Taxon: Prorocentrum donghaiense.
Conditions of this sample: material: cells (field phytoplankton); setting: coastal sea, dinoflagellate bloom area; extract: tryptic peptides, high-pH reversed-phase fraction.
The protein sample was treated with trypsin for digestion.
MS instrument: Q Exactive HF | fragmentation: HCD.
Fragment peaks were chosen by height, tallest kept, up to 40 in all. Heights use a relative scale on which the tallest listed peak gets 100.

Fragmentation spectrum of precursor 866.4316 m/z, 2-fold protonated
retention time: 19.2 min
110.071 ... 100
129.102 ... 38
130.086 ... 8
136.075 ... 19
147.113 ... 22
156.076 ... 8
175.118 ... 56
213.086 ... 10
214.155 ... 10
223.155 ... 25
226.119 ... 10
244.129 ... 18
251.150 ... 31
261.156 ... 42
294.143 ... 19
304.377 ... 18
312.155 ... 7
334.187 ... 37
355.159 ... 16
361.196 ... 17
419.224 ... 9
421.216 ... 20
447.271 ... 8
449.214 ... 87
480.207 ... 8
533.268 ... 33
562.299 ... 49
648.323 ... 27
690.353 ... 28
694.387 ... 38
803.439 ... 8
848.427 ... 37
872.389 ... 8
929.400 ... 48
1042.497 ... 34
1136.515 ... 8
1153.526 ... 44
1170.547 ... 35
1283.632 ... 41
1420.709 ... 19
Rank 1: DPVHIQIGSHDNSANK, 90%
Mods: none
Elemental formula: C72H114N24O26
Theoretical neutral mass: 1730.8336 Da
Mass error: +8.7 ppm
Intensity explained: 75%
Backbone bonds with an ion: 11 of 15
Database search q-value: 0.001
Measured neutral mass: 1730.849 Da
Order not fixed by the main ion series: D1-P2, S9-D11, S13-A14
Annotation: {"110.071": "imm. H", "129.102": "y1-H2O+", "130.086": "y1-NH3+", "147.113": "y1+", "213.086": "b2+", "223.155": "internal HI-CO", "244.129": "y2-NH3+", "251.150": "internal HI", "261.156": "y2+", "294.143": "b3-H2O+", "312.155": "b3+", "334.187": "internal PVH", "419.224": "y4+", "421.216": "a4+", "447.271": "internal PVHI", "449.214": "b4+", "533.268": "y5+", "562.299": "b5+", "690.353": "b6+", "803.439": "b7+", "872.389": "y8+", "929.400": "y9+", "1042.497": "y10+", "1153.526": "y11-NH3+", "1170.547": "y11+", "1283.632": "y12+", "1420.709": "y13+"}